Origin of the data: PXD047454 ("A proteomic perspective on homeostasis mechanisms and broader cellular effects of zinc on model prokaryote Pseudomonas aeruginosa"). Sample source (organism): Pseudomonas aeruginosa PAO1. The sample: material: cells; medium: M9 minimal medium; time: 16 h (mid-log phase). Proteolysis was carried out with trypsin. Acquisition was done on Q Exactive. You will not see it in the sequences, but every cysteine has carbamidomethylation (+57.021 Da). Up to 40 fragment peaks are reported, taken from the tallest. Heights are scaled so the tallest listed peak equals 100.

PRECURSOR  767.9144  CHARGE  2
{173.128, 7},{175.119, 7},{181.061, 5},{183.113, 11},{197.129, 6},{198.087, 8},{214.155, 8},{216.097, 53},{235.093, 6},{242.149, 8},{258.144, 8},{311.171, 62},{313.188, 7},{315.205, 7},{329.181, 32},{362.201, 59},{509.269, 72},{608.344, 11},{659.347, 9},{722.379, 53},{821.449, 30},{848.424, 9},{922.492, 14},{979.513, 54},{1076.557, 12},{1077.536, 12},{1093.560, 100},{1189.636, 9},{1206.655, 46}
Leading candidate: ISQLNGTVNVFSQK
Estimated confidence: almost certain, 99%
Mods: none | Molecular formula: C67H111N19O22 | Taxon: Pseudomonas aeruginosa | Neutral mass: 1533.814 Da | Stretches of unproven order: I1-Q3, S12-K14
Peak assignments: {"y3": 362.201, "y4": 509.269, "y5": 608.344, "y6": 722.379, "y7": 821.449, "y8": 922.492, "y9": 979.513, "y10": 1093.560, "b3": 329.181, "y2-NH3": 258.144, "y12-NH3²⁺": 659.347, "b2-H2O": 183.113, "b3-H2O": 311.171, "a2": 173.128, "SQ-H2O internal": 198.087, "QL-CO internal": 214.155, "SQ internal": 216.097, "QL internal": 242.149}